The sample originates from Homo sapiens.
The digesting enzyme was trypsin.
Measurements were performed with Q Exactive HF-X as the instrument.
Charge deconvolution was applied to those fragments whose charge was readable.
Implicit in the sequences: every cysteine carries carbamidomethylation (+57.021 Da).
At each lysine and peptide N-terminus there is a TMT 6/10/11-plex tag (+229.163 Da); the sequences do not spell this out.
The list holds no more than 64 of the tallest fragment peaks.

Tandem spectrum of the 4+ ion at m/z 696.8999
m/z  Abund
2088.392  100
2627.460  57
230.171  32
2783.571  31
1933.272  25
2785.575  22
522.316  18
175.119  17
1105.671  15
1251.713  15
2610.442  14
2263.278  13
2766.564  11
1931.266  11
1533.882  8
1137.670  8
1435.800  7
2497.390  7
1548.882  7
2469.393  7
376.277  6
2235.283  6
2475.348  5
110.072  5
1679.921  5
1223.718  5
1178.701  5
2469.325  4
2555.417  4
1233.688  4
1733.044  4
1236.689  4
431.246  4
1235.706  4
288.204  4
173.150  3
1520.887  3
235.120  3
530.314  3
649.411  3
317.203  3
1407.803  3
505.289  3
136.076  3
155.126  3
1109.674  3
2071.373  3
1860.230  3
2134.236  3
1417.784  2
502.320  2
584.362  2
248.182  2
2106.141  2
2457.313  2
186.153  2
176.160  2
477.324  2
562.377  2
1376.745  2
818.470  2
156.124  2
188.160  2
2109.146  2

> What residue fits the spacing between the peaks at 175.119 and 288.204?
A difference of 113.085 is observed; it matches leucine or isoleucine (L/I), residue mass 113.084.

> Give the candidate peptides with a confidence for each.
{"SNVSYKNPSLMPKEPHIR": "confident"}

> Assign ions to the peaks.
230.171 -> whole tag | 522.316 -> y4 | 175.119 -> y1 | 1105.671 -> y7 | 1251.713 -> b7 | 2263.278 -> b14 | 1533.882 -> y11 | 1137.670 -> b6 | 1435.800 -> b9 | 2497.390 -> b16 | 1548.882 -> b10 | 2469.393 -> a16 | 2235.283 -> a14 | 110.072 -> imm. H | 1679.921 -> b11 | 1223.718 -> a7 | 431.246 -> b2 | 288.204 -> y2 | 1520.887 -> a10 | 530.314 -> b3 | 317.203 -> b1 | 1407.803 -> a9 | 505.289 -> y4-NH3 | 136.076 -> imm. Y | 1109.674 -> a6 | 2134.236 -> b13 | 1417.784 -> b9-H2O | 502.320 -> a3 | 584.362 -> int. PKE | 818.470 -> int. PKEPH

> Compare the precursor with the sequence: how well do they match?
Error in ppm: -0.7 (calculated m/z 696.9004).